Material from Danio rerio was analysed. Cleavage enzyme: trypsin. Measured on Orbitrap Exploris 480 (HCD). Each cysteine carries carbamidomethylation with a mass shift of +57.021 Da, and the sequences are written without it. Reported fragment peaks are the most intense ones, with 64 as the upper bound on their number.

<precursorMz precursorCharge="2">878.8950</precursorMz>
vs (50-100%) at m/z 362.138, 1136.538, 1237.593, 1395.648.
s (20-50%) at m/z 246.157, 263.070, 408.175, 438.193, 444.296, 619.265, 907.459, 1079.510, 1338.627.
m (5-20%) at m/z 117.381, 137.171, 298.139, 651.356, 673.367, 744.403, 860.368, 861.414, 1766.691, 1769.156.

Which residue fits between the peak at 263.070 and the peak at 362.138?
That is a gap of 99.068, so it matches valine (V) (residue mass 99.068).

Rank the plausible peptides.
M[+15.9949]DVGTTGGDYANDVVAR
Reliability: 99%

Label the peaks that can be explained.
y14 at 1395.65, b3 at 362.14, y11 at 1136.54, y12 at 1237.59, b2 at 263.07, y8 at 907.46, y10 at 1079.51, y13 at 1338.63, y2 at 246.16, y4 at 444.30, b3-CH4SO at 298.14, y7 at 744.40, y6 at 673.37

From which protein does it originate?
Lysozyme g (lygl1, Q6DH80), residues 171 to 187.

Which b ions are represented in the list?
b2 and b3.

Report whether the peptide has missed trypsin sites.
No missed cleavages.

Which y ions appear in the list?
y2, y4, y6, y7, y8, y10, y11, y12, y13 and y14.